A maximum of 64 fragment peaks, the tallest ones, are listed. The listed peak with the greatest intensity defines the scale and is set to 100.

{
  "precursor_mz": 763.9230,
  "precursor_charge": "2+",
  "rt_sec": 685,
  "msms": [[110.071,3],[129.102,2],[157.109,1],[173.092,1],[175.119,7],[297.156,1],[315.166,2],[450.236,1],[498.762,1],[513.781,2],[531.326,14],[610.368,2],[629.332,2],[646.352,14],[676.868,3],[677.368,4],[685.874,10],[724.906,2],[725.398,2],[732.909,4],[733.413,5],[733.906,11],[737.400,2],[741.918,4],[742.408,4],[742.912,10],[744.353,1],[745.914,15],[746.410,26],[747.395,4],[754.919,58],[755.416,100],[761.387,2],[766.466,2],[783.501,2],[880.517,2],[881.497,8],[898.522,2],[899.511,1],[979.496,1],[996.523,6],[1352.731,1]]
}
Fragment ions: {"precursor-NH3++": 755.416, "precursor-H2O++": 754.919, "y6+": 646.352, "y5+": 531.326, "b8+": 881.497, "y1+": 175.119, "b9+": 996.523, "b13++ M+1": 677.368, "b13++": 676.868, "b6+": 610.368, "y6-NH3+": 629.332, "b7+": 766.466, "b9++": 498.762, "b9-NH3+": 979.496, "y8-H2O++": 450.236, "y7-NH3+": 744.353, "b13+": 1352.731, "y1-H2O+": 157.109, "b2+": 173.092}
Candidate: TAAPIRRDDGSVLR
Certainty: very likely
Other contenders: none
PTMs: none
Calculated monoisotopic mass: 1525.8325 Da
Error: -0.7 ppm
Intensity explained: 66%
Bonds covered: 6 of 13
Protein match: Large ribosomal subunit protein uL14 (rplN, B2UMS9)
Residues: 64-77
Organism: Akkermansia muciniphila
Order taken from the database: T1-A2, A3-R6, G10-L13

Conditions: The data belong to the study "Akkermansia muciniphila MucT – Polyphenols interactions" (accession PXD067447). This one is from Akkermansia muciniphila ATCC BAA-835. Conditions of this sample: strain: MucT (ATCC BAA-835); material: cells; medium: basal medium; treatment: vehicle control; time: 21 h. The enzyme used for digestion was trypsin. Instrument: Orbitrap Exploris 480 (fragmentation by HCD).